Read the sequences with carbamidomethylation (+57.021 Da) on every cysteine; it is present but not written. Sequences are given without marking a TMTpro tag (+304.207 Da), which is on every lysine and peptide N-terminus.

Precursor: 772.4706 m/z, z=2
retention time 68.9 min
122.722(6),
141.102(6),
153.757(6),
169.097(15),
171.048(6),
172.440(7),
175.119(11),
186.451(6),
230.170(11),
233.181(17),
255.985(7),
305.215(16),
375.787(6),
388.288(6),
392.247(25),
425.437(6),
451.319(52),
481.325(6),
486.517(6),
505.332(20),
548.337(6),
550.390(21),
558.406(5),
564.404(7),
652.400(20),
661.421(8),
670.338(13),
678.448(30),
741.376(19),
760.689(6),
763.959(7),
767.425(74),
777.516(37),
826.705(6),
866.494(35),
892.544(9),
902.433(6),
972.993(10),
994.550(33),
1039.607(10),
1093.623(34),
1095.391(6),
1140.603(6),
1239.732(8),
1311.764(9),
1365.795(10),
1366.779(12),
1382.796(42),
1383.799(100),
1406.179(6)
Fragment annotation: y1+ +K = 451.319 | y2+ +V = 550.390 | y3+ +Q = 678.448 | y4+ +V = 777.516 | y5+ +D = 892.544 | y6+ +F = 1039.607 | b1+ +S = 392.247 | b2+ +L = 505.332 | b3+ +F = 652.400 | b4+ +D = 767.425 | b5+ +V = 866.494 | b6+ +Q = 994.550 | b7+ +V = 1093.623 | y3-NH3+ = 661.421 | p-NH3++ = 763.959 | intact tag = 305.215
Rank 1: SLFDVQVK (confident)
Monoisotopic mass: 1542.9267 Da | Mass error: -0.0 ppm | Share of listed intensity explained: 51% | Bonds covered: 7 of 7 | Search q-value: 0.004 | Neutral mass: 1542.927 Da | Cleavage: one end was not made by the enzyme | Order not fixed by the main ion series: none

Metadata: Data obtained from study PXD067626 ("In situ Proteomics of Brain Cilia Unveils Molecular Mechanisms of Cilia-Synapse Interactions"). Material from Mus musculus was analysed. Conditions of this sample: extract: streptavidin-enriched biotinylated proteins; fraction: fraction 9. Proteolysis: trypsin. Dissociation method: HCD.